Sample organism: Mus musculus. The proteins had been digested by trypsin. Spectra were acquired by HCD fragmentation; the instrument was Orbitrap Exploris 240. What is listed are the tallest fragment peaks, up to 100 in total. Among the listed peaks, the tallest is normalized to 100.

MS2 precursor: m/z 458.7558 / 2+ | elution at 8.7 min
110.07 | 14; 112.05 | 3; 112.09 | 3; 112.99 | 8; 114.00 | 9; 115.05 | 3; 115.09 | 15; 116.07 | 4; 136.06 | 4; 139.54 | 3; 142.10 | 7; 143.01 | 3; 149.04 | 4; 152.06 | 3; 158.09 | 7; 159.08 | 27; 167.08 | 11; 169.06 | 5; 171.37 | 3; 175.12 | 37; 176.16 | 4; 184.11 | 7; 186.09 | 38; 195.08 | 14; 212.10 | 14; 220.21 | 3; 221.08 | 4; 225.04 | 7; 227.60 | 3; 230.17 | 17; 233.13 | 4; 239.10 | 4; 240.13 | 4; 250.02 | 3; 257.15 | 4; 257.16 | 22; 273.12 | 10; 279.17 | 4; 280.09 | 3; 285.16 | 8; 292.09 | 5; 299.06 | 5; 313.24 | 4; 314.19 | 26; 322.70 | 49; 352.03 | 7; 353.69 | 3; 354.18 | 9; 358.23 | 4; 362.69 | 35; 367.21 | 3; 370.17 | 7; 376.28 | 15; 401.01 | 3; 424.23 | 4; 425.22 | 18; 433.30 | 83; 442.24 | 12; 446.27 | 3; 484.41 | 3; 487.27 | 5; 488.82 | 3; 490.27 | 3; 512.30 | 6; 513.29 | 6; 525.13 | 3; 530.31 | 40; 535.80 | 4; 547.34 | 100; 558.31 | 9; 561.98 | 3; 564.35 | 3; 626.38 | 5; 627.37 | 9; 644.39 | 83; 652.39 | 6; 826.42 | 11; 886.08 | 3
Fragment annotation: y_1+ +K[+229.1629] = 376.28; y_2+ +G = 433.30; y_3+ +N = 547.34; y_4+ +P = 644.39; y_4++ = 322.70; b_2+ +TG = 159.08; b_3+ +N = 273.12; b_4+ +P = 370.17; y_3-NH3+ = 530.31; y_4-H2O+ = 626.38; y_4-NH3+ = 627.37; y_4-NH3++ = 314.19; internal NP-CO = 184.11; internal NP = 212.10; intact tag = 230.17
Putative peptide: TGNPNGK[+229.1629] - strong, 90%
Modifications: a TMT 6/10/11-plex tag on K7
Elemental formula: C35[13C]4H66N11[15N]O13
Monoisotopic mass: 915.4977 Da
Error: -0.7 ppm
Explained intensity: 52%
Cleavages seen: 5 of 6
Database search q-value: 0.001
Observed mass: 915.497 Da
Residues whose order the peaks leave open: T1-G2